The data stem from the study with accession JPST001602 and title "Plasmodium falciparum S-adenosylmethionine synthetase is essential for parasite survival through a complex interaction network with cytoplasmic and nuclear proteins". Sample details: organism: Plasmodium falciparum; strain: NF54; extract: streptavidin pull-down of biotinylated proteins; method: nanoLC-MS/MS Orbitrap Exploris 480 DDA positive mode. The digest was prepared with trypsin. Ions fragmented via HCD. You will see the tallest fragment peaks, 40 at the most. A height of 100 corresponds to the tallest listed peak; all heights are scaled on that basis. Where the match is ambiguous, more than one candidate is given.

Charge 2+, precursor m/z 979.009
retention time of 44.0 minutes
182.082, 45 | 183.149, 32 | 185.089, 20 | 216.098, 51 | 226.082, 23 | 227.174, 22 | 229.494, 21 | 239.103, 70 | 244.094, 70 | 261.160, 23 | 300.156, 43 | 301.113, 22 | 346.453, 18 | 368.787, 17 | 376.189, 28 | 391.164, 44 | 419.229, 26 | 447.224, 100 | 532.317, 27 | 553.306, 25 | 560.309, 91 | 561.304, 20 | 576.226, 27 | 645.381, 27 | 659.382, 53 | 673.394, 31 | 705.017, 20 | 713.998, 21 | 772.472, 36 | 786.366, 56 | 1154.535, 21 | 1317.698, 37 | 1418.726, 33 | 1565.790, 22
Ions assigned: y1 (182.082); internal DQ-CO (216.098); internal II (227.174); y2 (239.103); internal DQ (244.094); internal FI (261.160); b3 (300.156); internal GDQ (301.113); internal DFI (376.189); a4 (419.229); b4 (447.224); a5 (532.317); b5 (560.309); y5 (576.226); b6 (673.394); b7 (772.472); y7 (786.366)
Candidates, best first:
#1 IADFIIVVGDQPIYSSGY	possible
#2 IADFLIVVGDQPIYSSGY	possible
These differ only by I and L, which have the same mass.
Neutral mass: 1956.003 Da